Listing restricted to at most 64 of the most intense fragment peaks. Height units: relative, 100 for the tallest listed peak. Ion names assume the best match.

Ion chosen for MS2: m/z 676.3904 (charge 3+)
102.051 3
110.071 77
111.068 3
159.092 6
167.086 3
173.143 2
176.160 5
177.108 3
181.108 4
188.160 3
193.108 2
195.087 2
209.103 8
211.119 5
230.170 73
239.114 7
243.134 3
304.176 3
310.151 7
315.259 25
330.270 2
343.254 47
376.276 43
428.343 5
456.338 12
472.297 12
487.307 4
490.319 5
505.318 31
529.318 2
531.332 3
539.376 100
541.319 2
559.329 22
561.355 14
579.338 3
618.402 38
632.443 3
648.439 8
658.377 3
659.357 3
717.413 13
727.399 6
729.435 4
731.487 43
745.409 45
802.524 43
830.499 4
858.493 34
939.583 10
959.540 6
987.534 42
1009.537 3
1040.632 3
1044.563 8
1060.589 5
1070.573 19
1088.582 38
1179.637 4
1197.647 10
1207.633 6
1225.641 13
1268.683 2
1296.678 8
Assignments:
mz,ion
110.071,imm(H)
230.170,intact tag
343.254,b1
745.409,b4
731.487,y4
376.276,y1
802.524,y5
987.534,b6
618.402,y3
1088.582,b7
858.493,b5
505.318,y2
315.259,a1
559.329,b3
1070.573,b7-H2O
717.413,a4
1225.641,b8
472.297,b2
939.583,y6
1197.647,a8
209.103,internal HA
1296.678,b9
239.114,internal TH
310.151,internal THA
1207.633,b8-H2O
727.399,b4-H2O
159.092,imm(W)
959.540,a6
1060.589,a7
211.119,internal TH-CO
181.108,internal HA-CO
830.499,a5
487.307,y2-H2O
243.134,internal LE
1040.632,y7
531.332,a3
541.319,b3-H2O
1268.683,a9
First choice: [+229.1629]-IESWLETHALLEK[+229.1629], very strong
PTMs: a TMT 6/10/11-plex tag on the N-terminus and a TMT 6/10/11-plex tag on K13
Calculated mass: 2026.1505 Da
Mass error: -0.5 ppm
Explained intensity: 79%
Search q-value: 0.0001
Source protein: (E3-independent) E2 ubiquitin-conjugating enzyme (UBE2O, Q9C0C9)
Protein positions: 1142-1154
Precursor neutral mass: 2026.149 Da

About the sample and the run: Organism: Homo sapiens. Conditions of this sample: material: secretome (cell culture supernatant). The enzyme used for digestion was trypsin. The experiment used Q Exactive as its mass spectrometer.